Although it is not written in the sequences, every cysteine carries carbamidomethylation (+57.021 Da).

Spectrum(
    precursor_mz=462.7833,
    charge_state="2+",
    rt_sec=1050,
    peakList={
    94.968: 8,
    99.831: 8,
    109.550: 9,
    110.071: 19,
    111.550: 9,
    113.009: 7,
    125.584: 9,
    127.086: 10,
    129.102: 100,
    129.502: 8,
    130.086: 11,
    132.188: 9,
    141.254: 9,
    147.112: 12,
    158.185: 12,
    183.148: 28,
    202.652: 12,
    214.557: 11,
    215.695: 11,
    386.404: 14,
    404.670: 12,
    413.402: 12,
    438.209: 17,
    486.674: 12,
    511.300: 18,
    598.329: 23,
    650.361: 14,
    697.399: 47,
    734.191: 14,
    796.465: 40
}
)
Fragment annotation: 147.112 (y1 +K) | 511.300 (y4 +HNI) | 598.329 (y5 +S) | 697.399 (y6 +V) | 796.465 (y7 +V) | 129.102 (y1-H2O) | 130.086 (y1-NH3) | 438.209 (VSHN internal) | 110.071 (imm(H))
Potential peptides:
  KVVSHNIK, probability 99%
Modified residues: none | Calculated mass: 923.5553 Da | Precursor mass error: -3.5 ppm | Share of listed intensity explained: 55% | Backbone bonds with an ion: 5 of 7 | Protein match: MscS Mechanosensitive ion channel (Fjoh_2049, A5FI89) | Species: Flavobacterium johnsoniae | Measured neutral mass: 923.552 Da | Order taken from the database: H5-I7

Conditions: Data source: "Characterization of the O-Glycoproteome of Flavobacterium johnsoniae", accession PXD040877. The sample derives from Flavobacterium johnsoniae UW101. Experimental condition: strain: UW101; extract: SDS-PAGE gel bands, trypsin digest. Peptides were generated by digestion with trypsin. Source instrument: Orbitrap Fusion Lumos.